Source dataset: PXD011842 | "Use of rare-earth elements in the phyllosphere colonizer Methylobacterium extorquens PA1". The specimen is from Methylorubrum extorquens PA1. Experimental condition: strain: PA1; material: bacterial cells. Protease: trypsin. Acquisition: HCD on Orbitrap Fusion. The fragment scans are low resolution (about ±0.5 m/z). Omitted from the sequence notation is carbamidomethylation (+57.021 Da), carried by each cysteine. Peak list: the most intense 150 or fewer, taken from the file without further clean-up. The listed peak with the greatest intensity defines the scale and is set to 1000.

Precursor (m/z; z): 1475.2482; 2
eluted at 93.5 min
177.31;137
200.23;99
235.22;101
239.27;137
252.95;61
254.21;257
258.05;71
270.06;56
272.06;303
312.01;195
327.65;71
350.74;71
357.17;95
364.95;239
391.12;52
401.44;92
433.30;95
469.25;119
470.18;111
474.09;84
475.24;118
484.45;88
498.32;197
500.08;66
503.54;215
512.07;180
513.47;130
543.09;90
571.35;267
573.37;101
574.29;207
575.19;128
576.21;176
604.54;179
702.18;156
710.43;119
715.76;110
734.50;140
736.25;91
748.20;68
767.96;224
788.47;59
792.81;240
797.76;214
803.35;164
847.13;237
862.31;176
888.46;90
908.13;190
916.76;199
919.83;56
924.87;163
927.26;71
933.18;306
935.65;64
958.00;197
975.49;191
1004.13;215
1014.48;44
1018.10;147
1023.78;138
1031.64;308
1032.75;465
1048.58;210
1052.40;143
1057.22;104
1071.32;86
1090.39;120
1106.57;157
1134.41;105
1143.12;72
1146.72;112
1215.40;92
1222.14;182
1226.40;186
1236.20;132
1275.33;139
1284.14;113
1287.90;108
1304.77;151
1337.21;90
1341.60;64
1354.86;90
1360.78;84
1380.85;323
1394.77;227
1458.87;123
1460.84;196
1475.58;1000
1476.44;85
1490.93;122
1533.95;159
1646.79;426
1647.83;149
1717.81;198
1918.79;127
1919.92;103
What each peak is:
- y2 +PR, 272.06
- y5 +GLE, 571.35
- y6 +Y, 734.50
- y15, 1646.79
- y16 +A, 1717.81
- y19 +GGS, 1918.79
- b6, 702.18
- b7 +T, 803.35
- b9 +LD, 1031.64
- b14, 1360.78
- y2-H2O, 254.21
- b9-NH3, 1014.48
- b10-NH3, 1071.32
- b12-NH3, 1215.40
- a5, 573.37
- a8, 888.46
- y15 iso1, 1647.83
- y19 iso1, 1919.92
Call: MKLDITTLDGGSAGSVELNEAIYGLEPR, 90%
Molecular formula: C127H209N33O45S | Mass error: +0.6 ppm | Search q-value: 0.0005 | Measured neutral mass: 2948.482 Da